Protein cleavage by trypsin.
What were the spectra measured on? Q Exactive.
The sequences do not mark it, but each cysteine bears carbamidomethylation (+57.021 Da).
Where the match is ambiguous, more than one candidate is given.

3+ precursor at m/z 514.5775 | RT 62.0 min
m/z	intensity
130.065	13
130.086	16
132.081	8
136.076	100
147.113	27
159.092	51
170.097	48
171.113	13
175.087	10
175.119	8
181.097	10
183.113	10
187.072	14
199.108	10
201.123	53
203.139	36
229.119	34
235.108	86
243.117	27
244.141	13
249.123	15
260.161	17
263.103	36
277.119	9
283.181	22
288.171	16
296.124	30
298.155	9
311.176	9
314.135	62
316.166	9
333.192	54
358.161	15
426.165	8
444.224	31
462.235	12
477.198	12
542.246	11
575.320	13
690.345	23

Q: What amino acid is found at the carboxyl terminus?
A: Lysine, K.

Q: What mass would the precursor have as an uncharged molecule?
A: A neutral mass of 1540.711 Da follows from (m/z − 1.00728) × 3.

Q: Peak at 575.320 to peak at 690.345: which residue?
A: Here the gap is 115.025, a match for aspartate (D) with its residue mass of 115.027.

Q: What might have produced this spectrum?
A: DFYPTDIDIEWK (secure)

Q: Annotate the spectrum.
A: {"imm Y": 136.076, "a2": 235.108, "internal-PTD": 314.135, "y2": 333.192, "internal-DI-CO": 201.123, "imm W": 159.092, "b2": 263.103, "internal-DI": 229.119, "y3-H2O": 444.224, "internal-PTD-H2O": 296.124, "y1": 147.113, "y5": 690.345, "y1-NH3": 130.086, "internal-DIE": 358.161, "internal-PT-CO": 171.113, "y4": 575.320, "internal-YPTD": 477.198, "y3": 462.235, "internal-PTDID": 542.246, "internal-PT-H2O": 181.097, "internal-PT": 199.108, "y2-NH3": 316.166, "b3": 426.165}

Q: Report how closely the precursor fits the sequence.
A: The error is +1.4 ppm, given a calculated m/z of 514.5768.

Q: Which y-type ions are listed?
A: y1, y2, y3, y4 and y5.

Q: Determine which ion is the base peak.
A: The signal at m/z 136.076 corresponds to imm Y, namely the immonium ion of tyrosine.